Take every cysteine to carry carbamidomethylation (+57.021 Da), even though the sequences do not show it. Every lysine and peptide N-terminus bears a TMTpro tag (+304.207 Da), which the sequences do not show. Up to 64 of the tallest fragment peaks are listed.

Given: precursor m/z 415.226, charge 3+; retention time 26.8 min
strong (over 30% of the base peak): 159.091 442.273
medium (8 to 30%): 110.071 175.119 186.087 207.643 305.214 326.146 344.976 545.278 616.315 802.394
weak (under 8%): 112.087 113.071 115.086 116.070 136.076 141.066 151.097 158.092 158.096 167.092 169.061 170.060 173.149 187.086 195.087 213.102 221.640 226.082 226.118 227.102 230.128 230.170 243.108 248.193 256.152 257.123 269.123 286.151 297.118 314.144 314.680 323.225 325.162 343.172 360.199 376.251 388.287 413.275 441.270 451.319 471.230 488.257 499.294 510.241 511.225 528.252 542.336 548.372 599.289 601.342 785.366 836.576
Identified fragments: 159.091 W immonium, 442.273 b1, 616.315 y6, 110.071 H immonium, 305.214 intact tag, 545.278 y5, 175.119 y1, 186.087 internal GQ, 802.394 y7, 158.092 y1-NH3, 221.640 b1++, 343.172 y3-NH3, 360.199 y3, 286.151 y2-NH3, 314.144 internal QGQ, 528.252 y5-NH3, 314.680 b2++, 257.123 internal AGQ, 471.230 y4-NH3, 488.257 y4, 243.108 internal GQG, 599.289 y6-NH3, 112.087 R-NH3 immonium, 785.366 y7-NH3
Assignment: HWAGQGQR
Estimated confidence: 99%
Elemental formula: C48[13C]7H83N17[15N]2O14; Calculated mass: 1242.6542 Da; Explained intensity: 69%; Backbone bonds with an ion: 6 of 7; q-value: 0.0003; Measured neutral mass: 1242.656 Da; Order taken from the database: G6-Q7

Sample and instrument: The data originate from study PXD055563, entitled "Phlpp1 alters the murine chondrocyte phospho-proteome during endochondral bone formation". Material from Mus musculus was analysed. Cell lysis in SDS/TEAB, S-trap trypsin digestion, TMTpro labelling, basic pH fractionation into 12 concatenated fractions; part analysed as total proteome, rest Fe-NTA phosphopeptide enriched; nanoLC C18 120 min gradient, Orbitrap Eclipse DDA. Recorded for this sample: material: chondrocytes; extract: total protein (unenriched); fraction: 04. The enzyme used for digestion was trypsin.